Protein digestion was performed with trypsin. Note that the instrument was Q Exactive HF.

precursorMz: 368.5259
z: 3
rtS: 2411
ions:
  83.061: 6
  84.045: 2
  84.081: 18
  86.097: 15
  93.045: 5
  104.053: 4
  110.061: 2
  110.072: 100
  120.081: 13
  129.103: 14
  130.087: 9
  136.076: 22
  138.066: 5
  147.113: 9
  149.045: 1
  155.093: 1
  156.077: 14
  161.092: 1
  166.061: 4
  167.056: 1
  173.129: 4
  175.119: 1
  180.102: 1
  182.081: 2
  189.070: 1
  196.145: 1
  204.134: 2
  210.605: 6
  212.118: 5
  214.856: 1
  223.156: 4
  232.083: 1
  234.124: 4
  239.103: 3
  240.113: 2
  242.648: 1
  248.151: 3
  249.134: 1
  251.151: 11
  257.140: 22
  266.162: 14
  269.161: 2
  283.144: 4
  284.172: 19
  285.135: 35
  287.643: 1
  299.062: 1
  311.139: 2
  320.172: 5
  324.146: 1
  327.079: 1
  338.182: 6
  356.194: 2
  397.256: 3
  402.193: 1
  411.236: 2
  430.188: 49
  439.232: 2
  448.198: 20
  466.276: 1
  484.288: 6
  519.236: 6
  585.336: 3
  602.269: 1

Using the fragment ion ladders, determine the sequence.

The neutral mass is 1102.556 Da for the 3+ precursor at m/z 368.5259.

y ions read from the C-terminal end; the starting point is water plus a proton (19.018):
y1 147.113: +128.095 = K
y2 284.172: +137.059 = H
y3 397.256: +113.084 = L/I
y4 484.288: +87.032 = S
y5 585.336: +101.048 = T
The gap from the last y ion to the whole peptide (MH+) is 518.23, which corresponds to a stretch of undetermined residues

The b-ion series, read from the N-terminus, with a start of 1.007 (one proton):
b2 285.135: +284.128 = a mass that would fit F + H
b3 448.198: +163.063 = Y
b4 519.236: +71.038 = A

Reading, N- to C-terminus: (284.128 Da)YATSLHK (unresolved stretches are given as masses). Leu and Ile weigh the same, so both are written L.

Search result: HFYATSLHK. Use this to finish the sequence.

HF weighs 284.127, for the gap of 284.128.
Peptide mass: 1102.556 Da (calculated).

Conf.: firm, 99%
Peak identities:
immonium H: 110.072
b3-H2O: 430.188
b2: 285.135
immonium Y: 136.076
a2: 257.140
b3: 448.198
y2: 284.172
immonium K-NH3: 84.081
immonium L/I: 86.097
y2-H2O: 266.162
y1-H2O: 129.103
immonium F: 120.081
int. LH: 251.151
y1: 147.113
y1-NH3: 130.087
int. SLH: 338.182
y4: 484.288
b4: 519.236
int. SLH-H2O: 320.172
int. LH-CO: 223.156
int. FY-CO: 283.144
y3: 397.256
y5: 585.336
int. TSLH: 439.232
int. FY: 311.139
y4-H2O: 466.276
y4(2+): 242.648
b5-H2O: 602.269